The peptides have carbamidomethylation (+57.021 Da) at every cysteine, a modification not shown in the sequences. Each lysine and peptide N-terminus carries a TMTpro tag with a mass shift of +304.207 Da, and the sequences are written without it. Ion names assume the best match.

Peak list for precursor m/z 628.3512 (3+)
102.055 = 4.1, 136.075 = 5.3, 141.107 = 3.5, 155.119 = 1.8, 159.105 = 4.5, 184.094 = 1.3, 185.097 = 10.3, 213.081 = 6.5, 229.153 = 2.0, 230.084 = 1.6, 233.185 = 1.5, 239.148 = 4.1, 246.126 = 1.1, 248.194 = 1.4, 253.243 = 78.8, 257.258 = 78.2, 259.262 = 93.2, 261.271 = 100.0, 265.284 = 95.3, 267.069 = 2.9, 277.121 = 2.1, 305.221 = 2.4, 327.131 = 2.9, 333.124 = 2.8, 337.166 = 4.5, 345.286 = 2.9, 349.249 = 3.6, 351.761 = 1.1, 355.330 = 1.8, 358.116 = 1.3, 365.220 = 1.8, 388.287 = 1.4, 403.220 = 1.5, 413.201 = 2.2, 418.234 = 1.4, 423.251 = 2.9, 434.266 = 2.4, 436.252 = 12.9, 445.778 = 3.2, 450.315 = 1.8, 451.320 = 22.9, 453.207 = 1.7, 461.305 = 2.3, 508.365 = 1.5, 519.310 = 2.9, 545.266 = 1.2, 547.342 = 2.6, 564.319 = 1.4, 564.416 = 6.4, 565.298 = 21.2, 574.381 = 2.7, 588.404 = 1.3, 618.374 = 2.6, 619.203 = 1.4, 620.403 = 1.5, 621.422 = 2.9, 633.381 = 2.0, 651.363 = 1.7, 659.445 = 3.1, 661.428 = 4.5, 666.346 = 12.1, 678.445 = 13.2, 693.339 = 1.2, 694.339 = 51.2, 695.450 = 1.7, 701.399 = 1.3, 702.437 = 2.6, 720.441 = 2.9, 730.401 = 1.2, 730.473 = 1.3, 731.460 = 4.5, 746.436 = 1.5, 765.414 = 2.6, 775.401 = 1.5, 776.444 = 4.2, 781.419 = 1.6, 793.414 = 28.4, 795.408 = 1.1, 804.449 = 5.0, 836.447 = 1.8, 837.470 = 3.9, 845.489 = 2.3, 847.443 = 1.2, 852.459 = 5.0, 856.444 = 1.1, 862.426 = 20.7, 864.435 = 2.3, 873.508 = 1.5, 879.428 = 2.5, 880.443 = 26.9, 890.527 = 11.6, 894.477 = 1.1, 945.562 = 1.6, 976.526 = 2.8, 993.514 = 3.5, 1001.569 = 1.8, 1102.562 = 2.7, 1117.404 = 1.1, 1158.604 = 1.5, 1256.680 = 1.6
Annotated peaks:
immonium E 102.055
int PDN 327.131
int SLPD 413.201
b1 436.252
y1 451.320
b2 565.298
y9-NH3²⁺ 651.363
y3-NH3 661.428
a3 666.346
y3 678.445
b3 694.339
a4 765.414
b4-H2O 775.401
y4-NH3 776.444
b4 793.414
b5-H2O 862.426
y5-NH3 873.508
b5 880.443
y5 890.527
b6 993.514
Call: MEEVSLPDNIK
How sure: 99%
Other possibilities: -
Elemental formula: C70[13C]14H141N15[15N]4O26S
Theoretical neutral mass: 1882.0367 Da
Precursor error: -2.6 ppm
Share of listed intensity explained: 28%
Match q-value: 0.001

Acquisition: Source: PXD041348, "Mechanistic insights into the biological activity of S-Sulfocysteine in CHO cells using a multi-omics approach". This sample is of Cricetulus griseus origin. The sample: run type: fraction series; strain: CHO-K1 GS; material: cells; extract: tryptic peptides, high pH reversed-phase fraction; fraction: fraction 2. Peptides were generated by digestion with trypsin. MS/MS acquired on timsTOF Pro.